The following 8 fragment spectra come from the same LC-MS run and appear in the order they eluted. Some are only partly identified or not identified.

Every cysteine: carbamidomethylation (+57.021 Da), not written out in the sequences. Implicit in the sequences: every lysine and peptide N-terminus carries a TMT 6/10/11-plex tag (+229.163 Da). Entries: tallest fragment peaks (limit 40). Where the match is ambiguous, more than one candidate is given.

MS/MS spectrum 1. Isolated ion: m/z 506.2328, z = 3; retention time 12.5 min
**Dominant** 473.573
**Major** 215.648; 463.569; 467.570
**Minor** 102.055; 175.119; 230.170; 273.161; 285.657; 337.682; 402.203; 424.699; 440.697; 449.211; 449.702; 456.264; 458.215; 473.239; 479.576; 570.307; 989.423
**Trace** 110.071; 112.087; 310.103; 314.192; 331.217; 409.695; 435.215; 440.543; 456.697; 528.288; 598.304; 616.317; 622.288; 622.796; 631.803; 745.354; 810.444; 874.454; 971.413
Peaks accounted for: y1 175.12, y3++ 215.65, y4++ 273.16, y5++ 337.68, y6++ 402.20, b1 331.22, y2-NH3 314.19, y4-NH3 528.29, y7-NH3++ 458.22, b4-H3PO4 616.32, b5-H3PO4 745.35, b7-H3PO4 989.42, b9-H3PO4++ 622.80, p-H3PO4+++ 473.57, Imm-E 102.06, Imm-R-NH3 112.09, tag ion 230.17
Peptide call: TS[Phospho]SEEEDVRR
How sure: very low, 35%
Alternatives: T[Phospho]SSEEEDVRR, very low, 30%; TSS[Phospho]EEEDVRR, very low, 30%
The doubt is over which residue is modified.

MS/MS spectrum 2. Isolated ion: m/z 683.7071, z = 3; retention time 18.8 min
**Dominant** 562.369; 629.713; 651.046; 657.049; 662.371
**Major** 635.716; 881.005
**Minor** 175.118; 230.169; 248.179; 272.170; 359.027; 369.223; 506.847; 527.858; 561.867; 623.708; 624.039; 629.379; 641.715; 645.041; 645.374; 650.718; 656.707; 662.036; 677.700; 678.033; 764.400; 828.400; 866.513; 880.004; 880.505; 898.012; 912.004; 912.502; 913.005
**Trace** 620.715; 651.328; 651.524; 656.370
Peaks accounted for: y1 175.12, y2 272.17, y3 369.22, y7 828.40, b5++ 527.86, y7-CH4SO 764.40, b6-H3PO4++ 562.37, p-H3PO4+++ 651.05, p-CH4SO+++ 662.37, p-H2O+++ 677.70, p-NH3+++ 678.03, tag ion 230.17
Peptide call: TLKPRS[Phospho]PTNM[Oxidation]PPR
How sure: fairly high, 90%
Alternatives: nothing close
Calculated mass: 2048.1008 Da; Error: -0.6 ppm

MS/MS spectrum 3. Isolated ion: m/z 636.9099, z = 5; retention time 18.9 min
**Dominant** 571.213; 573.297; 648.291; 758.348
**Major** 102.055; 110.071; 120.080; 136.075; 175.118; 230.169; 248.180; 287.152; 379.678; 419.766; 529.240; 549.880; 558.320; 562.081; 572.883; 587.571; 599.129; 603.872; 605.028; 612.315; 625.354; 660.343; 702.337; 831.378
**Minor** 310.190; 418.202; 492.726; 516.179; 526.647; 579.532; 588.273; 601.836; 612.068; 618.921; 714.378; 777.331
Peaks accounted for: y1 175.12, y3 418.20, y5 648.29, y6 777.33, b3++ 419.77, b5++ 558.32, b6++ 601.84, b10+++ 625.35, Imm-E 102.06, Imm-H 110.07, Imm-F 120.08, Imm-Y 136.08, tag ion 230.17
Peptide call: KHNYNSQGEKTS[Phospho]DFETEQDR
How sure: low, 60%
Alternatives: KHNYNSQGEKT[Phospho]SDFETEQDR, very low, 25%; KHNYNS[Phospho]QGEKTSDFETEQDR, very low, 5%
The doubt is over which residue is modified.

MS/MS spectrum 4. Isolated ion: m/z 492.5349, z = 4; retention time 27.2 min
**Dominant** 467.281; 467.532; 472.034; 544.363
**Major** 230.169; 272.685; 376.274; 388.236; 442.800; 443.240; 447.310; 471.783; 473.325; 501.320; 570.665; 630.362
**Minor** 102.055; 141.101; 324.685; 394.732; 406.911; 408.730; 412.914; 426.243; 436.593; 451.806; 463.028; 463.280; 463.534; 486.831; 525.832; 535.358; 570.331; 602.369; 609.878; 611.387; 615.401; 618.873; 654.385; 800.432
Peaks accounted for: y1 376.27, y2 447.31, y3 544.36, y3++ 272.69, y4 615.40, y5++ 486.83, y6++ 535.36, b2 388.24, b3 501.32, b4 630.36, b6-H3PO4 800.43, a3 473.33, a4 602.37, Imm-E 102.06, tag ion 230.17
Peptide call: ASLETS[Phospho]PKAPAK
How sure: fairly high, 85%
Alternatives: ASLET[Phospho]SPKAPAK, very low, 10%
The doubt is over which residue is modified.
Calculated mass: 1966.1109 Da; Error: -0.2 ppm

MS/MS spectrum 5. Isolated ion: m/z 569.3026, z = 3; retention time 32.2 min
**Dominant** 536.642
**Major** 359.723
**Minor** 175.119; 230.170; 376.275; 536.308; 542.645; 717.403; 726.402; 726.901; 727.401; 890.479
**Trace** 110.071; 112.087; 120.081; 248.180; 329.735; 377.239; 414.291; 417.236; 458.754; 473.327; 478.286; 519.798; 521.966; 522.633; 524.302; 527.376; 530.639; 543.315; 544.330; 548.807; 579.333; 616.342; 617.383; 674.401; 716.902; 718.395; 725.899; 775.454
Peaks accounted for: y1 175.12, y4++ 359.72, y5++ 417.24, b1 377.24, b2 478.29, b3 579.33, y6-H3PO4++ 458.75, y9-H3PO4++ 616.34, b4-H2O 674.40, b5-H3PO4 775.45, b6-H3PO4 890.48, b9-H3PO4++ 717.40, p-H3PO4+++ 536.64, internal DAK 544.33, Imm-R-NH3 112.09, Imm-F 120.08, tag ion 230.17
Peptide call: FTTLT[Phospho]DAKDR
How sure: fairly high, 90%
Alternatives: FTT[Phospho]LTDAKDR, very low, 5%
The doubt is over which residue is modified.
Calculated mass: 1704.8853 Da; Error: +0.4 ppm

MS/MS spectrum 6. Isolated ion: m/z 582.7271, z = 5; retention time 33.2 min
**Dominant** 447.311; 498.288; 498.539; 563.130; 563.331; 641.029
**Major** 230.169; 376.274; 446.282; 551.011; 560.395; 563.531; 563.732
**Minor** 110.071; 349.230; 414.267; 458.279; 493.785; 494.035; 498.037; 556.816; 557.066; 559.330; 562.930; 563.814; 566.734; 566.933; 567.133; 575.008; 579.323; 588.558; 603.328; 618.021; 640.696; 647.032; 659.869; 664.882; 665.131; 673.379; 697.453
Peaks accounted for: y1 376.27, y2 447.31, y3 560.40, y4 697.45, y4++ 349.23, y6++ 446.28, b2 458.28, b11+++ 575.01, b12+++ 618.02, p-H3PO4^5 563.13, p-NH3^5 579.32, Imm-H 110.07, tag ion 230.17, p-H3PO4^5 isotope 563.33, p-H3PO4^5 2nd isotope 563.53, p-H3PO4^5 3rd isotope 563.73
Peptide call: VEPVTDRKPLEES[Phospho]PPHLAK
How sure: medium, 65%
Alternatives: VEPVT[Phospho]DRKPLEESPPHLAK, very low, 25%
The doubt is over which residue is modified.

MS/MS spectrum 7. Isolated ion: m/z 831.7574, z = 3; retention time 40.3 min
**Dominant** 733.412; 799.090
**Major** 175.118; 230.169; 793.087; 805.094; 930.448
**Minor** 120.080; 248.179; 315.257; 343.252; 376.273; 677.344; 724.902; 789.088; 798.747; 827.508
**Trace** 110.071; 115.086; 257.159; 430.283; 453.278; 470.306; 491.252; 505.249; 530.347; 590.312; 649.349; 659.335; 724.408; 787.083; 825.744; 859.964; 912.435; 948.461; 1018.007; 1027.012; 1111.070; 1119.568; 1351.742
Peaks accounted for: y1 175.12, y4 470.31, y7 827.51, y14++ 733.41, b1 343.25, b2 430.28, b3 590.31, b4 677.34, y2-NH3 257.16, y4-NH3 453.28, y13-NH3 1351.74, y14-H2O++ 724.41, y14-NH3++ 724.90, y17-H3PO4++ 859.96, y20-H3PO4++ 1027.01, b4-H2O 659.34, b7-H3PO4 930.45, b20-H3PO4++ 1111.07, a1 315.26, a4 649.35, p-H3PO4+++ 799.09, p-H2O+++ 825.74, Imm-F 120.08, tag ion 230.17
Peptide call: ISCSPSS[Phospho]PPSSGGRPLFPVVR
How sure: medium, 75%
Alternatives: ISCSPS[Phospho]SPPSSGGRPLFPVVR, very low, 10%
The doubt is over which residue is modified.

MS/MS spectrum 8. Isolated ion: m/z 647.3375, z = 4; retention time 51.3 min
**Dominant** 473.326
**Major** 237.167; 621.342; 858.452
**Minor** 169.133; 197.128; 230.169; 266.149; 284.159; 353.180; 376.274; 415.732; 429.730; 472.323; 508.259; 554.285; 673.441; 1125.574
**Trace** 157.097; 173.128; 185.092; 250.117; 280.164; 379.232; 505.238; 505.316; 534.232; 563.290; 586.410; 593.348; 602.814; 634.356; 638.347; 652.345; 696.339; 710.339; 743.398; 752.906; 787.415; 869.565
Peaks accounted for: y1 376.27, y2 473.33, y2++ 237.17, y3 586.41, y4 673.44, y6 869.57, b2 508.26, b3 621.34, b5-H3PO4 787.42, b6-H3PO4 858.45, a3 593.35, internal PS-CO 157.10, internal PV-CO 169.13, internal PS 185.09, internal PV 197.13, internal SPV-H2O 266.15, internal SPV 284.16, tag ion 230.17
Peptide call: DYIPS[Phospho]APST[Phospho]PVISPVSLPK
How sure: low, 50%
Alternatives: DYIPS[Phospho]APS[Phospho]TPVISPVSLPK, very low, 25%; DYIPS[Phospho]APSTPVIS[Phospho]PVSLPK, very low, 20%
The doubt is over which residue is modified.

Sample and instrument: Species: Danio rerio. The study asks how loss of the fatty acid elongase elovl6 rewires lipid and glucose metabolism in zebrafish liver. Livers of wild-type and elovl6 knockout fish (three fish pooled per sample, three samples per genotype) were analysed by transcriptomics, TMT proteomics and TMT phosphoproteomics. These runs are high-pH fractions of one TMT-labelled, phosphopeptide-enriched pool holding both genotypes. Sample details: material: liver; extract: IMAC phosphopeptide enrichment; tmt mix: wild type and elovl6 knockout livers. Proteins were subjected to digestion with trypsin. MS2 spectra: HCD, acquired on Q Exactive Plus.